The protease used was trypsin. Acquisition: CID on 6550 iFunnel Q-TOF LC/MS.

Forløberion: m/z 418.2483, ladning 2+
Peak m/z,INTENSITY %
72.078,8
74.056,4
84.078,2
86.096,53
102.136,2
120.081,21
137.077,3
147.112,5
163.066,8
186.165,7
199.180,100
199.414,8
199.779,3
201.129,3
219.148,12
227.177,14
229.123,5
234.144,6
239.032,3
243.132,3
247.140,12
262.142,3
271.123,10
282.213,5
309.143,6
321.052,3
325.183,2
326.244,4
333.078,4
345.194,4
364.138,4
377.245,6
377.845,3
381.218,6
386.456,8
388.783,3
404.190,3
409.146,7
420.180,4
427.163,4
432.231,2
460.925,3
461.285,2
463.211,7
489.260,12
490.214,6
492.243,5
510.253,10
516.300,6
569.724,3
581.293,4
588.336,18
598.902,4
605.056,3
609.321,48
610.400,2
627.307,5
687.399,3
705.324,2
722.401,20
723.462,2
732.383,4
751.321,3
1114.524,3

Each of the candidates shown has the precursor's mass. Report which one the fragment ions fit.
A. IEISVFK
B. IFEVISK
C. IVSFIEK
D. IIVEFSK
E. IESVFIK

Which one? D, IIVEFSK. b and y ions matched: 3 for A, 3 for B, 2 for C, 8 for D and 3 for E.

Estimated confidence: confident, 99%
Matched peaks: 199.18 [a2]; 86.10 [imm(L/I)]; 609.32 [y5]; 120.08 [imm(F)]; 722.40 [y6]; 227.18 [b2]; 510.25 [y4]; 72.08 [imm(V)]; 381.22 [y3]; 234.14 [y2]; 492.24 [y4-H2O]; 147.11 [y1]; 326.24 [b3]